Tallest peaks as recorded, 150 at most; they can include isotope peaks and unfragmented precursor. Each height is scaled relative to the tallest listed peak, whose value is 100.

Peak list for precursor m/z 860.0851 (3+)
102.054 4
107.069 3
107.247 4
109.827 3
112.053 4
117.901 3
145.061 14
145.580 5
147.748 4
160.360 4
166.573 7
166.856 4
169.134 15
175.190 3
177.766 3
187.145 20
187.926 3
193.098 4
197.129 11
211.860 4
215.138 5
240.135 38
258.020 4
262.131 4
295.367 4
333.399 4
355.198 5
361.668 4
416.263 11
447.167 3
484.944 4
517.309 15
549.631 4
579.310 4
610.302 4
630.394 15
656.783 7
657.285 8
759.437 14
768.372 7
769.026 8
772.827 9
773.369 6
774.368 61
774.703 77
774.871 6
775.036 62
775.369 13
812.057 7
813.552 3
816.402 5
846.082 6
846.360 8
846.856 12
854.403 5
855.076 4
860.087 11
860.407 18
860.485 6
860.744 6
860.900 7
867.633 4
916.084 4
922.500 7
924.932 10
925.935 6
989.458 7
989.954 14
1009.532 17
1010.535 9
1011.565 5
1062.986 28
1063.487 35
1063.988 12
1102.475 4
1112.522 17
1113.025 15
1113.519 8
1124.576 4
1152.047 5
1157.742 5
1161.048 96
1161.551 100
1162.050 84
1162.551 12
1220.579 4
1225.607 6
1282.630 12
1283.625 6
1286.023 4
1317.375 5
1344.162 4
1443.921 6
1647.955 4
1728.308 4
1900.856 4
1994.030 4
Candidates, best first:
- (carb)-TLPVFEHYHEGTDSYELTGLAR, 99%
Mods: carbamylation on the N-terminus
Formula: C115H168N30O38
Calculated monoisotopic mass: 2577.2136 Da
Error: +7.7 ppm
Explained intensity: 75%
Bonds covered: 14 of 21
Protein match: V-type proton ATPase subunit D (ATP6V1D, Q9Y5K8)
Precursor neutral mass: 2577.233 Da
Stretches of unproven order: H7-E10, T12-D13, G19-R22
Peaks accounted for:
102.054 imm E
145.061 b1+
169.134 internal PV-CO
187.145 internal LT-CO
197.129 internal PV
215.138 internal LT
240.135 b2-H2O+
355.198 b3+
416.263 y4+
517.309 y5+
610.302 internal PVFEH
630.394 y6+
759.437 y7+
774.368 y20+++
774.703 y20+++ M+1
775.036 y20+++ M+2
775.369 y20+++ M+3
812.057 y21+++
854.403 p-NH3+++
922.500 y8+
924.932 y16++
989.458 y17++
989.954 y17++ M+1
1009.532 y9+
1010.535 y9+ M+1
1062.986 y18++
1063.487 y18++ M+1
1063.988 y18++ M+2
1112.522 y19++
1113.025 y19++ M+1
1113.519 y19++ M+2
1152.047 y20-H2O++
1161.048 y20++
1161.551 y20++ M+1
1162.050 y20++ M+2
1162.551 y20++ M+3
1225.607 y11+
1282.630 y12+
1283.625 y12+ M+1

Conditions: Species of origin: Homo sapiens. Sample details: clinical group: histologically normal; time: adult; material: kidney; extract: basic reversed-phase peptide fractionation; method: basic reversed-phase fractionation, LTQ Orbitrap Velos; fraction: 21. Acquired with HCD fragmentation.